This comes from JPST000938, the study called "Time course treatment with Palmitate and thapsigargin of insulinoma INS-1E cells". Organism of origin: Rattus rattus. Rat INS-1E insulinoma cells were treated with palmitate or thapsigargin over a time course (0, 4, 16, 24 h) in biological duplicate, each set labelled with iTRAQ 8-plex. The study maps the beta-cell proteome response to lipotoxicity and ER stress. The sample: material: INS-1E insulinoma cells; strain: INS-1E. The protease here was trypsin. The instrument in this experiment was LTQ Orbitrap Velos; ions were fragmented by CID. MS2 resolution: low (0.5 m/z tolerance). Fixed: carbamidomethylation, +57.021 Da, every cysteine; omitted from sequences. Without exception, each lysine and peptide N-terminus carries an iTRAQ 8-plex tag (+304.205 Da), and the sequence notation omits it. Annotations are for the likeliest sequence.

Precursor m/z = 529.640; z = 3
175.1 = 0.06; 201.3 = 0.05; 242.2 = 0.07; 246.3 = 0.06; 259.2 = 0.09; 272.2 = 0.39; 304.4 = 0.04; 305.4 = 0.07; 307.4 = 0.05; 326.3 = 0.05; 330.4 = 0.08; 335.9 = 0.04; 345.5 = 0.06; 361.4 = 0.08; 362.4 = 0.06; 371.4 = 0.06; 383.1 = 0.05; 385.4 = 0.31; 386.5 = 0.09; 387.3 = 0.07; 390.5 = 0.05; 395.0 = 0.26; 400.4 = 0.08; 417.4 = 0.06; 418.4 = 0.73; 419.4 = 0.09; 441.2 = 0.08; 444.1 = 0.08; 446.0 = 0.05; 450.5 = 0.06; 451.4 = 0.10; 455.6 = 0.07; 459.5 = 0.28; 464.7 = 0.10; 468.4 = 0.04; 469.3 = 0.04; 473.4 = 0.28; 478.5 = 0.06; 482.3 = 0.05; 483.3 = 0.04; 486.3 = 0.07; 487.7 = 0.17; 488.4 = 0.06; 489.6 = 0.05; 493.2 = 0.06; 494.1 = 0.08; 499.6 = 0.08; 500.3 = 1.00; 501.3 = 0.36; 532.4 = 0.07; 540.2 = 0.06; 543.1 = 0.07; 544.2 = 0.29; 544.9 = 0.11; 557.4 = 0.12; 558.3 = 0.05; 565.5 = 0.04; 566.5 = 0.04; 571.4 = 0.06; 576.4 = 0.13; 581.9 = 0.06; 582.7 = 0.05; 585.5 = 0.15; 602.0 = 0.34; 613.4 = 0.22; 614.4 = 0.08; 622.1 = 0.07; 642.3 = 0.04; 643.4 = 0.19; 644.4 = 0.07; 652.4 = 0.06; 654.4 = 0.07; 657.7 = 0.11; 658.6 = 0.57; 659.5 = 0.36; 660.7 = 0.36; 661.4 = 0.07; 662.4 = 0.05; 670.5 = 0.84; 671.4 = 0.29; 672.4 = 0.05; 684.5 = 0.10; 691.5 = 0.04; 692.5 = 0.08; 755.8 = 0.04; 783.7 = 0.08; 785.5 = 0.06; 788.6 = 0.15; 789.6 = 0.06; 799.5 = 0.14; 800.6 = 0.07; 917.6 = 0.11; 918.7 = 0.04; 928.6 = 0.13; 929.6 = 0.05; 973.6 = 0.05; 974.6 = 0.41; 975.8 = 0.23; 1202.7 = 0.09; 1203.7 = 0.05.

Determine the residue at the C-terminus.
R, that is, arginine.

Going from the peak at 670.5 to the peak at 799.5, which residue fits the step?
The residue matching the gap of 129.0 is glutamate (E), residue mass 129.0.

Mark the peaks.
{"175.1": "y_1", "272.2": "y_2", "385.4": "y_3", "500.3": "y_4", "613.4": "y_5", "307.4": "y_5 2+", "670.5": "y_6", "335.9": "y_6 2+", "799.5": "y_7", "400.4": "y_7 2+", "928.6": "y_8", "464.7": "y_8 2+", "585.5": "y_10 2+", "418.4": "b_1", "788.6": "b_4", "395.0": "b_4 2+", "917.6": "b_5", "459.5": "b_5 2+", "974.6": "b_6", "487.7": "b_6 2+", "544.2": "b_7 2+", "1202.7": "b_8", "602.0": "b_8 2+", "658.6": "b_9 2+", "576.4": "y_10-H2O 2+", "386.5": "y_3 iso1", "419.4": "b_1 iso1", "501.3": "y_4 iso1", "614.4": "y_5 iso1", "671.4": "y_6 iso1", "789.6": "b_4 iso1", "800.6": "y_7 iso1", "918.7": "b_5 iso1", "929.6": "y_8 iso1", "975.8": "b_6 iso1", "1203.7": "b_8 iso1"}

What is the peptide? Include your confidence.
ILQEEGIDLPR
Chance of being right: 99%

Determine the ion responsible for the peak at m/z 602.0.
The identity of the m/z 602.0 peak is b_8 2+: the first 8 residues (ILQEEGID), charge 2+.

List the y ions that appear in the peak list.
y1, y2, y3, y4, y5, y6, y7, y8 and y10.

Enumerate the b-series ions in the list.
b1, b4, b5, b6, b7, b8 and b9.